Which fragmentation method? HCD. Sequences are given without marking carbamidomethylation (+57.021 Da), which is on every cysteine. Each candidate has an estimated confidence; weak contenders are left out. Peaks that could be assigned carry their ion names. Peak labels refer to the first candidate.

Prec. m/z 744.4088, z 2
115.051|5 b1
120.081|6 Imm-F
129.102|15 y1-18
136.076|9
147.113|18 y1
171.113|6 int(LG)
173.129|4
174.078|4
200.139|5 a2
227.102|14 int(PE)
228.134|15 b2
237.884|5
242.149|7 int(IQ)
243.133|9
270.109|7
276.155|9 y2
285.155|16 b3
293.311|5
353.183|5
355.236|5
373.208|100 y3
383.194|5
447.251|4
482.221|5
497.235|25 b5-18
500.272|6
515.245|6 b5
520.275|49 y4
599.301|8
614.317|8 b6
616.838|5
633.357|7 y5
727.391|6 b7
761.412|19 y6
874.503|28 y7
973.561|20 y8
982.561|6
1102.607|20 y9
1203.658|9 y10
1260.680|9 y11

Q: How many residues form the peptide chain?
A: Residues: 13.

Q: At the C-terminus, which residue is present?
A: K = lysine.

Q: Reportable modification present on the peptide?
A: Yes, specifically carbamylation on the N-terminus.

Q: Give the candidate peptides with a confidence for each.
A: (carb)-ALGTEVIQLFPEK (very high, 99%)

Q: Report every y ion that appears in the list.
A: y1, y2, y3, y4, y5, y6, y7, y8, y9, y10 and y11.

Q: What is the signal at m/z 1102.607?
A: The ion y9 gives the peak at m/z 1102.607; it corresponds to the last 9 residues (EVIQLFPEK), charge 1+.

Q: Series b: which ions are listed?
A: b1, b2, b3, b5, b6 and b7.